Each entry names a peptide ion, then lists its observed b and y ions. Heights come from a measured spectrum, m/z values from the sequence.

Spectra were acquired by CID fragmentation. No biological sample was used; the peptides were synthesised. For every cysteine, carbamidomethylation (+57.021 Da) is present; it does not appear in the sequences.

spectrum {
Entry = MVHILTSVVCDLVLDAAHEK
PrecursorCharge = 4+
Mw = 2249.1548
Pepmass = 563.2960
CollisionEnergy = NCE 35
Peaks
685.343 = 100 y12++
457.231 = 35 y12+++
628.312 = 31 b11++
635.808 = 30 y11++
490.784 = 18 b9++
734.877 = 16 y13++
684.854 = 15 b12++
778.393 = 15 y14++
441.738 = 12 y8++
519.264 = 9 y14+++
828.917 = 9 y15++
424.208 = 8 y11+++
555.793 = 7 y10++
695.391 = 6 b6
707.045 = 6 y19+++
783.400 = 6 y7
481.259 = 5 b4
552.947 = 5 y15+++
782.423 = 5 b7
881.491 = 5 b8
885.459 = 5 y16++
348.199 = 4 b6++
413.214 = 4 y3
392.203 = 3 y7++
594.343 = 3 b5
670.315 = 3 y6
882.468 = 3 y8
297.675 = 2 b5++
368.175 = 2 b3
391.715 = 2 b7++
498.280 = 2 y9++
674.023 = 2 y18+++
883.963 = 2 b16++
484.251 = 1 y4
702.024 = 1 b19+++
980.560 = 1 b9
}

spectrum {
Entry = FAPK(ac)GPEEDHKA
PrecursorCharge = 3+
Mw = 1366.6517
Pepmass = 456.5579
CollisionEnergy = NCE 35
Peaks
575.280 = 100 y10++
219.113 = 9 b2
355.209 = 2 y3
441.701 = 2 y8++
610.799 = 2 y11++
}

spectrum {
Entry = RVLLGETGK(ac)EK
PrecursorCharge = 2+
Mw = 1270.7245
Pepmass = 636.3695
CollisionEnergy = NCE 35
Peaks
996.584 = 100 b9
1125.626 = 100 b10
604.330 = 91 y5
668.409 = 71 b6
482.345 = 32 b4
790.394 = 30 y7
826.478 = 24 b8
903.478 = 24 y8
446.261 = 23 y3
503.282 = 20 y4
769.457 = 16 b7
276.155 = 14 y2
369.261 = 14 b3
539.366 = 13 b5
1016.562 = 13 y9
1115.631 = 12 y10
563.317 = 11 b10++
508.785 = 9 y9++
498.795 = 8 b9++
385.232 = 7 b7++
558.319 = 7 y10++
733.373 = 7 y6
256.177 = 5 b2
395.701 = 3 y7++
452.243 = 3 y8++
270.187 = 2 b5++
367.190 = 2 y6++
413.743 = 2 b8++
302.669 = 1 y5++
}

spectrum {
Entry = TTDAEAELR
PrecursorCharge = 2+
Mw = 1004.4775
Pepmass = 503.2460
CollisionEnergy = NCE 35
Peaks
803.389 = 100 y7
488.283 = 35 y4
617.325 = 33 y5
688.362 = 25 y6
203.103 = 22 b2
288.203 = 14 y2
389.167 = 13 b4
417.246 = 13 y3
175.119 = 12 y1
318.130 = 9 b3
518.209 = 8 b5
452.722 = 6 y8++
589.246 = 5 b6
718.289 = 5 b7
402.198 = 4 y7++
831.373 = 4 b8
904.437 = 2 y8
}

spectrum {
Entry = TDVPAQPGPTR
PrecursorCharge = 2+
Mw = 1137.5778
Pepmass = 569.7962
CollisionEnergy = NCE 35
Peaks
823.442 = 100 y8
412.225 = 85 y8++
527.294 = 64 y5
461.759 = 38 y9++
612.299 = 30 b6
316.150 = 21 b3
217.082 = 9 b2
655.352 = 7 y6
484.240 = 6 b5
726.389 = 5 y7
922.510 = 3 y9
373.219 = 2 y3
430.241 = 1 y4
766.373 = 1 b8
964.473 = 1 b10
}

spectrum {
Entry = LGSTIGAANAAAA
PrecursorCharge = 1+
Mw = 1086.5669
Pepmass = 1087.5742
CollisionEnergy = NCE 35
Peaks
998.527 = 100 b12
927.489 = 74 b11
856.452 = 58 b10
616.305 = 21 y8
785.415 = 14 b9
729.389 = 9 y9
671.372 = 8 b8
529.298 = 7 b6
600.335 = 7 b7
917.469 = 7 y11
830.437 = 4 y10
488.246 = 1 y6
559.283 = 1 y7
974.490 = 1 y12
}

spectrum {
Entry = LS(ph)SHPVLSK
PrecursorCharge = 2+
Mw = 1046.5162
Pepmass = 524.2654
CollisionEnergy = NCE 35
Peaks
467.723 = 100 y8++
543.350 = 97 y5
505.181 = 43 b4
384.224 = 37 y7++
340.708 = 32 y6++
680.409 = 23 y6
767.441 = 21 y7
347.229 = 19 y3
234.145 = 17 y2
814.386 = 10 b7
281.090 = 7 b2
901.418 = 7 b8
701.302 = 6 b6
446.297 = 5 y4
451.213 = 4 b8++
253.094 = 2 b4++
368.122 = 2 b3
351.155 = 1 b6++
}

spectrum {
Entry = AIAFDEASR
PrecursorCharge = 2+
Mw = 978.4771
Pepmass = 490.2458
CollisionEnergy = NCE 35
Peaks
795.363 = 100 y7
724.326 = 30 y6
577.258 = 23 y5
185.128 = 20 b2
398.185 = 13 y7++
256.166 = 11 b3
403.234 = 7 b4
462.231 = 6 y4
262.151 = 4 y2
454.727 = 4 y8++
333.188 = 3 y3
518.261 = 3 b5
718.341 = 3 b7
647.304 = 2 b6
175.119 = 1 y1
805.373 = 1 b8
}

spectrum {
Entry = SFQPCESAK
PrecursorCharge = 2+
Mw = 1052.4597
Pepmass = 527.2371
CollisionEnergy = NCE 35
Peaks
691.308 = 100 y6
410.187 = 25 y7++
819.367 = 19 y7
363.166 = 14 b3
235.108 = 11 b2
305.182 = 3 y3
434.225 = 2 y4
483.721 = 2 y8++
749.292 = 2 b6
}